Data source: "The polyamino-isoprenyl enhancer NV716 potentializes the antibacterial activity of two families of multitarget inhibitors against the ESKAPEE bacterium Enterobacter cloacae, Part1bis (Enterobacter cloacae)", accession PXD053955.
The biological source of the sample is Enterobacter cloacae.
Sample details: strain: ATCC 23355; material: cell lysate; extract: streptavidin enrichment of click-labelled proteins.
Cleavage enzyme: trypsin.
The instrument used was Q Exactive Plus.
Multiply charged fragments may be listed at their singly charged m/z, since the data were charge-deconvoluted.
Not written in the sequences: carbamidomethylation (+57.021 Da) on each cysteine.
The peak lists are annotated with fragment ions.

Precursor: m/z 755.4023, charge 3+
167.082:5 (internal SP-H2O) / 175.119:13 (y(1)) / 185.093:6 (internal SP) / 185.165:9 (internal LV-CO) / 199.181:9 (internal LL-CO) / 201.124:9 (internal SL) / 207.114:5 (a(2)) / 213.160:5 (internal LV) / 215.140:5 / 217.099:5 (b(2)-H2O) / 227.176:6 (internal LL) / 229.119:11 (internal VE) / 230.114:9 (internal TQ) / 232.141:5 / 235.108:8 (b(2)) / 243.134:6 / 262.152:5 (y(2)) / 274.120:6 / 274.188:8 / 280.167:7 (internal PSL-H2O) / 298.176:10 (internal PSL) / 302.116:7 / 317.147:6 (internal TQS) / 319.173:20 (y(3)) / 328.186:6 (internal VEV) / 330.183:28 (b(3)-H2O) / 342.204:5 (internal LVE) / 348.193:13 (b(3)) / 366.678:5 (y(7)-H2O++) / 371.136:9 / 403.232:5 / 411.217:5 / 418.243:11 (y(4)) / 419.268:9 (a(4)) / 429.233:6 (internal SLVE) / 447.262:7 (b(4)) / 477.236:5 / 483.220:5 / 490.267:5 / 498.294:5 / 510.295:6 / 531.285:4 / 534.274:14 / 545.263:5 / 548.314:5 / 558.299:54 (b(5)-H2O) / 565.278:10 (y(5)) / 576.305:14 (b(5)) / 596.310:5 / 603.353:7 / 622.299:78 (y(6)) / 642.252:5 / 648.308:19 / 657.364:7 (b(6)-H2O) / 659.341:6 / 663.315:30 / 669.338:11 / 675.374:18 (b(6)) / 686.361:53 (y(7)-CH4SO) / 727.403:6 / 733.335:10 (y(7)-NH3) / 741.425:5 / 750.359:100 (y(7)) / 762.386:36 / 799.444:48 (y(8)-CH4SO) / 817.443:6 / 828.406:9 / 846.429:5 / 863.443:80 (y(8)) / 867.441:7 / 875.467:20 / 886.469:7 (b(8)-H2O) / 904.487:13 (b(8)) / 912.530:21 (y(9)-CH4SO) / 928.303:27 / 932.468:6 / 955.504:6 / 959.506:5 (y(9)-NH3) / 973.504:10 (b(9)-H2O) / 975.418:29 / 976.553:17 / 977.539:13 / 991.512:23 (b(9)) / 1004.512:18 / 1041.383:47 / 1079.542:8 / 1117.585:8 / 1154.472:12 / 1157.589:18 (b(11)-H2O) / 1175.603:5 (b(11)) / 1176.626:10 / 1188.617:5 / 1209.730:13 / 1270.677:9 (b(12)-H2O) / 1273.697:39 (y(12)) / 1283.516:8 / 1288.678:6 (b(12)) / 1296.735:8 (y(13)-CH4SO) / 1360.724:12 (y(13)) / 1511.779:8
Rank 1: FSLVEVTQSPSLLLQGM[+15.9949]VGSR, high, 99%
Monoisotopic mass: 2263.1882 Da
Precursor error: -1.4 ppm
Explained intensity: 63%
Backbone bonds with an ion: 17 of 20
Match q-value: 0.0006
Protein's organism: Enterobacter cloacae
Stretches of unproven order: F1-S2, T7-Q8, P10-S11